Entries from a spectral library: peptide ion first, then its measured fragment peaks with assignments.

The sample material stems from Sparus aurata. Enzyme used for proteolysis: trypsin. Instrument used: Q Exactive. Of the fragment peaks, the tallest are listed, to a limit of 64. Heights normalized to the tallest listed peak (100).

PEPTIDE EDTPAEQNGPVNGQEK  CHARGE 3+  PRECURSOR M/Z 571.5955
127.09 13
129.07 38
129.10 77 y1-H2O
130.09 21 y1-NH3
136.08 25
141.10 27 int(PA-CO)
147.11 45 y1
157.10 16
167.08 14
169.10 46 int(PA)
169.13 20 int(PV-CO)
171.11 13
173.09 15
175.12 28
181.06 18
182.13 17
183.11 22
185.16 13
186.09 14 int(GQ)
197.13 24 int(PV)
199.07 26
200.14 28
201.12 15
212.10 23
213.09 16
217.08 14 a2
227.07 22 b2-H2O
240.10 13 int(EQ-H2O)
244.17 16
245.08 28 b2
258.11 16 int(EQ)
258.14 22 y2-H2O
276.16 20 y2
298.14 34 int(PAE)
310.10 13
325.15 17
328.11 59 b3-H2O
335.13 17
386.20 32 y7 2+
408.24 16
408.74 20
425.17 15 b4-H2O
425.22 13
426.20 16 int(PAEQ)
461.23 47 y4
473.21 33
496.20 19 b5-H2O
536.25 13
558.25 29 y5-NH3
575.28 100 y5
597.26 22 int(PAEQNG)
674.34 45 y6
684.32 15 y13 2+
702.40 21
771.40 59 y7
815.47 28
828.42 39 y8
907.43 15
913.49 30
914.49 41
925.44 16 y9-NH3
942.47 21 y9
1182.54 13 y11-NH3
1767.96 13
ID confidence: firm

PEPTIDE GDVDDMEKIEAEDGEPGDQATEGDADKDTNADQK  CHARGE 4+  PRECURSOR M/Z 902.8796
257.16 9 y2-H2O
258.14 13 y2-NH3
270.11 13 int(PGD)
271.14 14
272.12 11 b3
275.17 30 y2
282.89 13
302.10 10 int(EDG)
330.13 8 int(DVD)
398.17 9 int(PGDQ)
442.01 9
469.20 11 int(PGDQA)
469.24 6
502.18 7 b5
552.24 6
553.26 8 y10 2+
570.25 9 int(PGDQAT)
599.30 6
631.22 7
653.61 6
659.28 65 y19 3+
676.32 11 y6
699.29 6
762.25 7 b7
785.79 8
790.35 14
845.36 7 y16-NH3 2+
851.34 16
853.87 9 y16 2+
863.41 6
871.34 9
872.40 6
881.40 9
919.44 10 y8
939.89 13 y18 2+
950.41 7
979.92 20 y19-NH3 2+
985.42 8 b9-H2O
988.42 100 y19 2+
992.45 7
1003.43 22 b9
1043.52 7
1044.43 6 y20-NH3 2+
1052.55 9
1057.40 10
1081.45 11 y21 2+
1091.51 14
1105.50 8 y10
1113.46 7
1132.47 19 b10
1139.46 7
1203.51 16 b11
1204.60 10
1239.51 7
1277.55 13 y12
1282.54 7
1304.52 7
1406.59 11 y13
1448.58 6
1507.64 8 y14
1633.64 11 b15
1702.66 6
1768.17 9
2618.78 7
ID confidence: firm

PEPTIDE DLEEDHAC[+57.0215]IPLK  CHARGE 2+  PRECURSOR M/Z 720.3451
100.79 12
110.07 12 immonium H
110.50 19
117.79 13
129.10 28 y1-H2O
130.09 28 y1-NH3
133.08 12
136.08 16
144.32 15
147.11 50 y1
149.93 10
156.51 13
201.12 100 a2
211.14 16 int(IP)
217.44 14
219.92 11
229.12 40 b2
237.42 10
244.18 12
256.40 12
282.87 12
300.64 11
357.25 92 y3
392.12 11
419.73 15 y7 2+
442.00 16
499.13 13
510.30 14
597.24 27
662.83 17 y11 2+
701.40 27 y6
726.28 14
739.29 27 b6
749.45 12
810.32 17 b7
829.93 12
838.32 13
838.46 17 y7
839.50 13
952.34 14 b8-H2O
953.48 20 y8
970.35 49 b8
1083.43 51 b9
1083.54 19
ID confidence: firm